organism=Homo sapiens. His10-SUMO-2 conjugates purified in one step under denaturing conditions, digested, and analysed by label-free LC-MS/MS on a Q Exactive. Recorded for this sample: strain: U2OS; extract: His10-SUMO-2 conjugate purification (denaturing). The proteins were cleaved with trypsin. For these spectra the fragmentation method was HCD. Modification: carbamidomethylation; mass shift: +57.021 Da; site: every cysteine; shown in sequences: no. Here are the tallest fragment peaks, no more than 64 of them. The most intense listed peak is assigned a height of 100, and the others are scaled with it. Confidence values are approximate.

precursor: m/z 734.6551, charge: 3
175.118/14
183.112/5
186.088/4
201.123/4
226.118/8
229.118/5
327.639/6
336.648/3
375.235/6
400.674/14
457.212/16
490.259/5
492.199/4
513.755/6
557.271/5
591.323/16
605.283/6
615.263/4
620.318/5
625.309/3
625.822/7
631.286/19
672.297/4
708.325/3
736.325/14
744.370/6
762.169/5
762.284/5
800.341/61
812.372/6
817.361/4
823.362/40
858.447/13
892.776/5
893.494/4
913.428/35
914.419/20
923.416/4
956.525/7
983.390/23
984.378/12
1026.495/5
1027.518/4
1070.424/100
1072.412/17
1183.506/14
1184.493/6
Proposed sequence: [+42.0106]-M[+15.9949]TVDESGQLISCSMDDTVR, fairly confident
Mods: acetylation on the N-terminus and oxidation on M1
Calculated mass: 2200.9286 Da
Explained intensity: 39%
Bonds covered: 9 of 18
Protein: WD repeat-containing protein 1 (WDR1, O75083)
Precursor neutral mass: 2200.943 Da
Annotation: 1070.424 y9, 823.362 y7, 983.390 y8, 736.325 y6, 175.118 y1, 1183.506 y10, 605.283 y5, 375.235 y3, 490.259 y4, 492.199 y8++